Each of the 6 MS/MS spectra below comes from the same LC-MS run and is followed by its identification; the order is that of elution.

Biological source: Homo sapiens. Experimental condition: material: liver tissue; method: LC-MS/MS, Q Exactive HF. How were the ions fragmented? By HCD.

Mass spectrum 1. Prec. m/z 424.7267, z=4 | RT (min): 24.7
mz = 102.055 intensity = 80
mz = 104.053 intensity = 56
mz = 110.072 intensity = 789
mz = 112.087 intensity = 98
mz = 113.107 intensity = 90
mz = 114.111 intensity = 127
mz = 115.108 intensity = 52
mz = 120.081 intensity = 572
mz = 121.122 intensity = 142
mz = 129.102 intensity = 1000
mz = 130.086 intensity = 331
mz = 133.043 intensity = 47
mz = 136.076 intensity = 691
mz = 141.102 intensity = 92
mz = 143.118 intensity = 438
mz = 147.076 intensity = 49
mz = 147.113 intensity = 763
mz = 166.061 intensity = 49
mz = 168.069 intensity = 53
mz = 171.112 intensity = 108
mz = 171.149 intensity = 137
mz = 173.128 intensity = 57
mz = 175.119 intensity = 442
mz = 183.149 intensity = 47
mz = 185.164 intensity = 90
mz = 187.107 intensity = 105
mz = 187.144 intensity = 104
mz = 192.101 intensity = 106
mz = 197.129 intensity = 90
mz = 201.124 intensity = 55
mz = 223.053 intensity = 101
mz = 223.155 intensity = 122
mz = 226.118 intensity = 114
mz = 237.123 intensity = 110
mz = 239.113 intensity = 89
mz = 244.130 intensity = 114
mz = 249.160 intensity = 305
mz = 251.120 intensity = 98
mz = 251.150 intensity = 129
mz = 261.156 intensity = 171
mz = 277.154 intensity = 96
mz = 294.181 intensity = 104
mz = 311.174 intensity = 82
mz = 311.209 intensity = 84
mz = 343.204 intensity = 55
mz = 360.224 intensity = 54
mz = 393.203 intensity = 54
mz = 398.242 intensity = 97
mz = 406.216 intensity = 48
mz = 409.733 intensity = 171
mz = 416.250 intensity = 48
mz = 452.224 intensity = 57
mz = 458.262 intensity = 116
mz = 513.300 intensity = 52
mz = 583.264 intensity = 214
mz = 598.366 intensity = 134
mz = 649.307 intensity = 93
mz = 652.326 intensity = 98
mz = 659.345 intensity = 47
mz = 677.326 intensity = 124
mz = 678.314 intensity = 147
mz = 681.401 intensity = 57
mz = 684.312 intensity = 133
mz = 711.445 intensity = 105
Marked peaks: 147.11 is y1, 261.16 is y2, 360.22 is y3, 681.40 is y6, 409.73 is y7^2, 416.25 is b4, 678.31 is b6, 129.10 is y1-18, 130.09 is y1-17, 244.13 is y2-17, 343.20 is y3-17, 311.21 is b3-18, 398.24 is b4-18, 104.05 is M immonium, 110.07 is H immonium
Top candidate: KLSSM[Oxidation]DVTHAHLVNK
Conf.: high, 99%
Lower-ranked matches: none

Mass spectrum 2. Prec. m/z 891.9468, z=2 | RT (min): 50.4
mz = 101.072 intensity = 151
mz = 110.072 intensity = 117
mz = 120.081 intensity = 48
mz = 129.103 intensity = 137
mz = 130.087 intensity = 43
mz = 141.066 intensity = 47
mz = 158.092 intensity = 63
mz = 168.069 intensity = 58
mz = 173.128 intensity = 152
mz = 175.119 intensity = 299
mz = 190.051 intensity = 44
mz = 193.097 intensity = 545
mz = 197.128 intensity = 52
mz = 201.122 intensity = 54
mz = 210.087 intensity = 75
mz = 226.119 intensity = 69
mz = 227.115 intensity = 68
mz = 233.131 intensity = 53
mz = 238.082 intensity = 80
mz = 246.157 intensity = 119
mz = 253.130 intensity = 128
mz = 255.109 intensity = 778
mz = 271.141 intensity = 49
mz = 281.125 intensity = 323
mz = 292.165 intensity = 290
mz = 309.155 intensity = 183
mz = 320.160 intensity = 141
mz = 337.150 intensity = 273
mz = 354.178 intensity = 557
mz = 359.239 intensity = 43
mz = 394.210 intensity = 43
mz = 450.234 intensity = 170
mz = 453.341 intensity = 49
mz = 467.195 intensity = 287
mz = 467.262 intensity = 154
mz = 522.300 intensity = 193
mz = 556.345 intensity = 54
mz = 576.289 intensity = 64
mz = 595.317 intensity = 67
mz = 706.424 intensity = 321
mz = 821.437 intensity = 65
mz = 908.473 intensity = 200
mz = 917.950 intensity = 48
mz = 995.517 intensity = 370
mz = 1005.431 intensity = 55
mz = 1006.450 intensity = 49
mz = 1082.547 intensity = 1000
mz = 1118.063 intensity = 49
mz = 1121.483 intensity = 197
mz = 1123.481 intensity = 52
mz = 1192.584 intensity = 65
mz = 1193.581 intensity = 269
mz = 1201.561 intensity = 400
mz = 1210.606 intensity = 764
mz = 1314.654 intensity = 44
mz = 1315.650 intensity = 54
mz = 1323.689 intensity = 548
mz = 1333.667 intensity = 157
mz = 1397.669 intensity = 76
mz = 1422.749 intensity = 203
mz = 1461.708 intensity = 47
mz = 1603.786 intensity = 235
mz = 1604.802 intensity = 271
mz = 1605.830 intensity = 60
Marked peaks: 175.12 is y1, 246.16 is y2, 359.24 is y3, 522.30 is y4, 706.42 is y6, 908.47 is y8, 995.52 is y9, 1082.55 is y10, 1210.61 is y11, 1323.69 is y12, 1422.75 is y13, 190.05 is b1, 158.09 is y1-17, 1192.58 is y11-18, 1193.58 is y11-17, 271.14 is internal GNV, 101.07 is Q immonium
Top candidate: [Acetyl]-M[Oxidation]GNVLQSSSDAIYLAR
Conf.: fairly high, 90%
Lower-ranked matches: none

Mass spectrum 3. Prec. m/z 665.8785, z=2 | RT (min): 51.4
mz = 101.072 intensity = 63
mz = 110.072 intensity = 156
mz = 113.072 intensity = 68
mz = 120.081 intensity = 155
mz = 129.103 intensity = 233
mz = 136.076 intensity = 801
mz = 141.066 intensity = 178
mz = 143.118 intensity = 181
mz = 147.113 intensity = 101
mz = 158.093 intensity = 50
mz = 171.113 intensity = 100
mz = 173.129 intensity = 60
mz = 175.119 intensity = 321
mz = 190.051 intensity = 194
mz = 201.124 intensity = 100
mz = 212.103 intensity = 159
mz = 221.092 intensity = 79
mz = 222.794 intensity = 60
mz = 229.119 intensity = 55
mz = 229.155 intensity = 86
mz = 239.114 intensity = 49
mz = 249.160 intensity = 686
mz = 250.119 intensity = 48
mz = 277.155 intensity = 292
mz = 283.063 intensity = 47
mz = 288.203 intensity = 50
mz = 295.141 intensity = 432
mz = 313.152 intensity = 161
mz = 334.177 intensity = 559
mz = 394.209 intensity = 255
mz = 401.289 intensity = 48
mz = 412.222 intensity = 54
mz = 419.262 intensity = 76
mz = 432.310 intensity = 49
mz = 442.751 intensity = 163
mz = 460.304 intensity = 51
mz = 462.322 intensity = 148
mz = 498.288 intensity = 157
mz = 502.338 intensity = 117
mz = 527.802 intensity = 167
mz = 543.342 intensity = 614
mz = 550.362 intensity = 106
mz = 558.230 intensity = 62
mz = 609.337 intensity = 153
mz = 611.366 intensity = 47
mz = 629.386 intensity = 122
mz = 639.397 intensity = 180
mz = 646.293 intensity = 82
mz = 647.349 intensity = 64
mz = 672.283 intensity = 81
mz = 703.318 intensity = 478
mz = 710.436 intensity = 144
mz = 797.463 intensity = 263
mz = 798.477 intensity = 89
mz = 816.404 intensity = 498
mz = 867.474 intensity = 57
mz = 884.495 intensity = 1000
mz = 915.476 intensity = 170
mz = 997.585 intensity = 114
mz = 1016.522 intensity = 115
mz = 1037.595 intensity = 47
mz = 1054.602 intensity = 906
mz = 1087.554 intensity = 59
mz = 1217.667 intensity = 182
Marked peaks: 175.12 is y1, 288.20 is y2, 401.29 is y3, 502.34 is y4, 639.40 is y5, 710.44 is y6, 797.46 is y7, 884.50 is y8, 442.75 is y8^2, 997.59 is y9, 1054.60 is y10, 527.80 is y10^2, 1217.67 is y11, 609.34 is y11^2, 277.16 is b2, 334.18 is b3, 158.09 is y1-17, 867.47 is y8-17, 249.16 is a2, 143.12 is internal GI-28, 171.11 is internal GI, 173.13 is internal IS-28, 201.12 is internal IS, 221.09 is internal YG, 239.11 is internal HT, 110.07 is H immonium, 136.08 is Y immonium
Top candidate: IYGISSAHTLLR
Conf.: high, 99%
Lower-ranked matches: none

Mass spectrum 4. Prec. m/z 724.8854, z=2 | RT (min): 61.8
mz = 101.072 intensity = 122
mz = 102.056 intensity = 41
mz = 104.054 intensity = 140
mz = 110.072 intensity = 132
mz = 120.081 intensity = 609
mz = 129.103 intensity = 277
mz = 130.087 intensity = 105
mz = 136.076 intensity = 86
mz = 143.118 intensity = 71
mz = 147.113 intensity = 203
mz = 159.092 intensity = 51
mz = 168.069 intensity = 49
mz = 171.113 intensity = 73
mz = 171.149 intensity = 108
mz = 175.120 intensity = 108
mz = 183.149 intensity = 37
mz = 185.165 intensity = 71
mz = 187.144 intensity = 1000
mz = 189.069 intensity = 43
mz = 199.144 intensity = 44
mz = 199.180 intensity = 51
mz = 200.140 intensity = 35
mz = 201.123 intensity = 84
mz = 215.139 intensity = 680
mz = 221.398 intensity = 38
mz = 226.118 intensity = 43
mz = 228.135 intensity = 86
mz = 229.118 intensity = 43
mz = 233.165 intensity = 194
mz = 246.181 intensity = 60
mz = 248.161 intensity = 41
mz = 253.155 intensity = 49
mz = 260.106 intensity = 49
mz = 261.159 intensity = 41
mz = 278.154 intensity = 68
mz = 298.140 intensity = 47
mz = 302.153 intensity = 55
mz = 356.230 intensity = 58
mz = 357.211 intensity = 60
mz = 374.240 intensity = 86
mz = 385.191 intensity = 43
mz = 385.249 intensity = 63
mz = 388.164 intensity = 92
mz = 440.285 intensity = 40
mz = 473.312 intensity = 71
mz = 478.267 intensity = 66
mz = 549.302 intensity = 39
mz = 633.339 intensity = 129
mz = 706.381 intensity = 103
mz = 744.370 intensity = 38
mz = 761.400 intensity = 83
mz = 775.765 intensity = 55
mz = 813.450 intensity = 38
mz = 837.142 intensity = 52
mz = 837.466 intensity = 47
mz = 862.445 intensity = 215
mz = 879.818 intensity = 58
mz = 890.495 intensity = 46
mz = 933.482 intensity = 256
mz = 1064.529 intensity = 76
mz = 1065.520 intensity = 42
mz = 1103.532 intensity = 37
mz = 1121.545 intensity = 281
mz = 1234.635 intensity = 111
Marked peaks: 147.11 is y1, 246.18 is y2, 374.24 is y3, 473.31 is y4, 633.34 is y5, 761.40 is y6, 862.45 is y7, 933.48 is y8, 1064.53 is y9, 1121.55 is y10, 1234.64 is y11, 215.14 is b2, 385.25 is b4, 129.10 is y1-18, 130.09 is y1-17, 356.23 is y3-18, 357.21 is y3-17, 744.37 is y6-17, 1103.53 is y10-18, 187.14 is a2, 143.12 is internal LG-28, 171.11 is internal LG, 189.07 is internal GM, 200.14 is internal VQ-28, 228.14 is internal VQ, 260.11 is internal C[Carbamidomethyl]V, 302.15 is internal LGM, 388.16 is internal QC[Carbamidomethyl]V, 101.07 is Q immonium, 104.05 is M immonium
Top candidate: TLLGMATQC[Carbamidomethyl]VQVK
Conf.: high, 99%
Lower-ranked matches: none

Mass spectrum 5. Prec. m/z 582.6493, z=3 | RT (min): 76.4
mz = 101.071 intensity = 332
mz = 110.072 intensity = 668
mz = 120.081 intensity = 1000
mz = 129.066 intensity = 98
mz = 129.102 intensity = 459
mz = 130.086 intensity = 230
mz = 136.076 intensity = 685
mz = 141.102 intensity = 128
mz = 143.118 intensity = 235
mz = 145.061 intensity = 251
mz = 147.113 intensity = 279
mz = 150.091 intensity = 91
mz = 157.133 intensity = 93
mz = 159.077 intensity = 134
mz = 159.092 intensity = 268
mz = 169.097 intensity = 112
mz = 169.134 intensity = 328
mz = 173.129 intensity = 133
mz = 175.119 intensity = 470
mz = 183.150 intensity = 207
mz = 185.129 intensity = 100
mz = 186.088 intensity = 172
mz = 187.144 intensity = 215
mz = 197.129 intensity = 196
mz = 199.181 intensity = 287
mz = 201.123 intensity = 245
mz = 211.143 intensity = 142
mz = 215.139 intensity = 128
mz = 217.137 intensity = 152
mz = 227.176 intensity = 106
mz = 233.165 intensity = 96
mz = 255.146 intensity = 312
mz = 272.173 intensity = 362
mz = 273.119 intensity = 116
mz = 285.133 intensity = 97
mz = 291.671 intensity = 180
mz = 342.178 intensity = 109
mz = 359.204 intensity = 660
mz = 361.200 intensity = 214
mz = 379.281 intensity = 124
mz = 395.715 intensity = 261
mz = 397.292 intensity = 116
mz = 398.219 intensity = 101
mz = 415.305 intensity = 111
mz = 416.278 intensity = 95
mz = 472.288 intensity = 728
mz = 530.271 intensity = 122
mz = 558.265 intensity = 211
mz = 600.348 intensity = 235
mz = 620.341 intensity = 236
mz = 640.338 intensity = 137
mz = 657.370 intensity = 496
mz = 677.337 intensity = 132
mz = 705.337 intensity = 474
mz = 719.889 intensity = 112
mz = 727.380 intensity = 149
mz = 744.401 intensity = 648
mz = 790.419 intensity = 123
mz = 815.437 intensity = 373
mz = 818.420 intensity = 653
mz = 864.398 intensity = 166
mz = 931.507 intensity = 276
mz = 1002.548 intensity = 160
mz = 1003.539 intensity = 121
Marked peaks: 175.12 is y1, 272.17 is y2, 359.20 is y3, 472.29 is y4, 600.35 is y5, 657.37 is y6, 744.40 is y7, 815.44 is y8, 145.06 is b2, 558.27 is b5, 705.34 is b6, 818.42 is b7, 931.51 is b8, 1002.55 is b9, 255.15 is y2-17, 342.18 is y3-17, 291.67 is y5-18^2, 640.34 is y6-17, 727.38 is y7-17, 530.27 is a5, 677.34 is a6, 157.13 is internal LA-28, 159.08 is internal AS, 173.13 is internal LS-28, 185.13 is internal LA, 186.09 is internal GQ, 199.18 is internal LL-28, 201.12 is internal LS, 227.18 is internal LL, 273.12 is internal SGQ, 285.13 is internal HF, 398.22 is internal LHF, 101.07 is Q immonium, 110.07 is H immonium, 120.08 is F immonium, 136.08 is Y immonium
Top candidate: SGYLHFLLASGQLSPR
Conf.: high, 99%
Lower-ranked matches: none

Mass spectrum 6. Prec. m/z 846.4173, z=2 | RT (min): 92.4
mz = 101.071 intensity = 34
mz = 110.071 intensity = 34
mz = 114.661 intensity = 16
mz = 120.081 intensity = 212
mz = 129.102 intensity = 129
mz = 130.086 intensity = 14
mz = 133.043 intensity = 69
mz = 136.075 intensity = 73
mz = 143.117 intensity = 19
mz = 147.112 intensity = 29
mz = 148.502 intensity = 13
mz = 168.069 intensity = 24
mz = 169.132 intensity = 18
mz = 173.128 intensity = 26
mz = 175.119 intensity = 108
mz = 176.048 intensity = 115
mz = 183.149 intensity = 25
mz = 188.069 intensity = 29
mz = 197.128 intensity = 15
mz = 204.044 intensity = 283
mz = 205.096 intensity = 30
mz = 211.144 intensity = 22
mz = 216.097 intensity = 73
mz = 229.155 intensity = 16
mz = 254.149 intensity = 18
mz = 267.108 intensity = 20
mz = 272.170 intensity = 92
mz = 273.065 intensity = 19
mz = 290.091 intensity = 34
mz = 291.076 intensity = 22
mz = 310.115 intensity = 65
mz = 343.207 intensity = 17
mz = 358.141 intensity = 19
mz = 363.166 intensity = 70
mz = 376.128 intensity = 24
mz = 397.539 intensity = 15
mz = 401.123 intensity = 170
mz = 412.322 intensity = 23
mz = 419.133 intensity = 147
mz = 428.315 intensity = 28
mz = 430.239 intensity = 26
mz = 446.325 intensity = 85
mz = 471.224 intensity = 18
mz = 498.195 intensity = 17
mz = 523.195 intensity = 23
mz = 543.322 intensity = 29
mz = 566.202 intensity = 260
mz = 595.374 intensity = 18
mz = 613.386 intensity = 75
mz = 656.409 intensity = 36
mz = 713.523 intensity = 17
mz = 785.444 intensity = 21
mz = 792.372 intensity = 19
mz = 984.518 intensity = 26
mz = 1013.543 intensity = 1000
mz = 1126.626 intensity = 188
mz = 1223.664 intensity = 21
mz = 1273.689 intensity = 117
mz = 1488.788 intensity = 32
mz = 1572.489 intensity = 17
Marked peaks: 175.12 is y1, 272.17 is y2, 343.21 is y3, 430.24 is y4, 543.32 is y5, 656.41 is y6, 785.44 is y7, 1013.54 is y9, 1126.63 is y10, 1273.69 is y11, 1488.79 is y13, 204.04 is b1, 291.08 is b2, 419.13 is b3, 566.20 is b4, 273.07 is b2-18, 401.12 is b3-18, 176.05 is a1, 183.15 is internal IP-28, 211.14 is internal IP, 216.10 is internal SQ, 358.14 is internal PME, 363.17 is internal SQF, 471.22 is internal IPME, 101.07 is Q immonium, 120.08 is F immonium, 133.04 is C(cam) immonium
Top candidate: [Carbamyl]-C[Carbamidomethyl]SQFIPMEIISAPR
Conf.: high, 99%
Lower-ranked matches: none